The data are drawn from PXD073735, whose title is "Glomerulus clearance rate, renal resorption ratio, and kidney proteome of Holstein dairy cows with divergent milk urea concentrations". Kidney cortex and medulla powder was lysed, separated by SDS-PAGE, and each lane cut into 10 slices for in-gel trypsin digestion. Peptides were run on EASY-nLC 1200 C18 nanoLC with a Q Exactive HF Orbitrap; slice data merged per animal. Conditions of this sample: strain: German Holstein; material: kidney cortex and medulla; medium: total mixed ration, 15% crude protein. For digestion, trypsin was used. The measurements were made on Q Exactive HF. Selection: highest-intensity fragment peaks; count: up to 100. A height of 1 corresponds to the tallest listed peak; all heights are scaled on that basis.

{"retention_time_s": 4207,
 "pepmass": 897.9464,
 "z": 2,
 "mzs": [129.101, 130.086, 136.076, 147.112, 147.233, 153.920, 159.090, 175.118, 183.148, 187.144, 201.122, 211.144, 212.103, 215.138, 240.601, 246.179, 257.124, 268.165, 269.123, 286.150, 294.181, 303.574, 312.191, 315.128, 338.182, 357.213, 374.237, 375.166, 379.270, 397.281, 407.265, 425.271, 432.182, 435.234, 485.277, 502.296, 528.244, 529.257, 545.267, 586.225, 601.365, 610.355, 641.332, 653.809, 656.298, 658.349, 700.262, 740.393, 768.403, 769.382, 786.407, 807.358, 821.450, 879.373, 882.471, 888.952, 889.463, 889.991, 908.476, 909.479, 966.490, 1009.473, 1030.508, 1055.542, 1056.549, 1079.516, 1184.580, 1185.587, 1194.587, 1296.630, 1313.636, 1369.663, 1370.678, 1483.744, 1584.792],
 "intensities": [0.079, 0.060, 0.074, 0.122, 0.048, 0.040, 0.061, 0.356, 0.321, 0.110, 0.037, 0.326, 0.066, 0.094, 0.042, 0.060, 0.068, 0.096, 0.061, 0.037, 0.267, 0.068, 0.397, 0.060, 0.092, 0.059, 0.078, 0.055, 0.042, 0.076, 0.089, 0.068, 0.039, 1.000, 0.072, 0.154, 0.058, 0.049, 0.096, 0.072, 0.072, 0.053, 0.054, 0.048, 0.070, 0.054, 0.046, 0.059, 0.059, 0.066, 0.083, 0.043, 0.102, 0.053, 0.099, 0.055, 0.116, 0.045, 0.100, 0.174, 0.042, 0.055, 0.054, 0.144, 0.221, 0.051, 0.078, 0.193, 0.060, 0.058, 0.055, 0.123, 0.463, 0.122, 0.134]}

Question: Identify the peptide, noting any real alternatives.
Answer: LGPNYLQIPVNC(triox)PYR (prob. 0.90)

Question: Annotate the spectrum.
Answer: y3 at 435.234 | y1 at 175.118 | b8-NH3 at 882.471 | b3 at 268.165 | b5 at 545.267 | y2 at 338.182 | b7 at 786.407 | immonium Y at 136.076 | y4 at 586.225 | b7-NH3 at 769.382 | int(GPN) at 269.123 | b7-H2O at 768.403 | b5-NH3 at 528.244 | y8 at 1009.473 | int(PNY) at 375.166 | precursor-H2O++ at 888.952 | b6-NH3 at 641.332 | b6 at 658.349 | y7-NH3 at 879.373 | y5 at 700.262 | int(GPNY) at 432.182

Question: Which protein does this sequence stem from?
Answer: Catalase (CAT, P00432), residues 366 to 380.